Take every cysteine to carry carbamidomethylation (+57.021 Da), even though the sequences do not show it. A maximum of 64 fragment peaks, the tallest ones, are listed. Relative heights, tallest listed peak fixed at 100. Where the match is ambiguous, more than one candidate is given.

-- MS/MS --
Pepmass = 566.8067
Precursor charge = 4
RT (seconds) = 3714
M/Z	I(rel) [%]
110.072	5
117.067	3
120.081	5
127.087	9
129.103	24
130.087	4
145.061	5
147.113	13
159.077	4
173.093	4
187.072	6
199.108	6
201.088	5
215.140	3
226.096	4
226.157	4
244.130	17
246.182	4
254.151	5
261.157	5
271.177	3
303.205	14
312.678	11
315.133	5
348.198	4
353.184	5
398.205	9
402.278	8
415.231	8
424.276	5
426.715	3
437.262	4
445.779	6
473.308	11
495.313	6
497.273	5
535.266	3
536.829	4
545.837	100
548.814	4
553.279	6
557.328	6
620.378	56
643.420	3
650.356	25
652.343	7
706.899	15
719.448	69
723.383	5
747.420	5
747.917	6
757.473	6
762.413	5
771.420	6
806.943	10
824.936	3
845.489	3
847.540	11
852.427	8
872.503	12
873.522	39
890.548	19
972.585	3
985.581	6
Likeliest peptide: KHADTVAELGEQIDNLQRVK, 99%
Theoretical neutral mass: 2263.1921 Da; Precursor mass error: +2.5 ppm; Bonds covered: 13 of 19; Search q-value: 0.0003; Precursor neutral mass: 2263.198 Da
Ions assigned: y11 2+ 650.356, y1-H2O 129.103, y12 2+ 706.899, y1 147.113, y7 872.503, y14 2+ 806.943, b8 852.427, y3 402.278, b6 652.343, y9 2+ 557.328, y6 757.473, y13 2+ 771.420, b5 553.279, y8 985.581, int GEQ 315.133, y13-H2O 2+ 762.413, b7-H2O 2+ 353.184, b7 723.383, immonium H 110.072, y1-NH3 130.087, y9-NH3 2+ 548.814, y2 246.182, b8 2+ 426.715, b5-H2O 535.266, y5 643.420

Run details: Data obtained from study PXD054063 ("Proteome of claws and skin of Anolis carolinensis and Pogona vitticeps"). Organisms in this study: Anolis carolinensis and Pogona vitticeps. The sample: material: back skin. The digestion used trypsin. Acquisition: HCD on Orbitrap Exploris 480.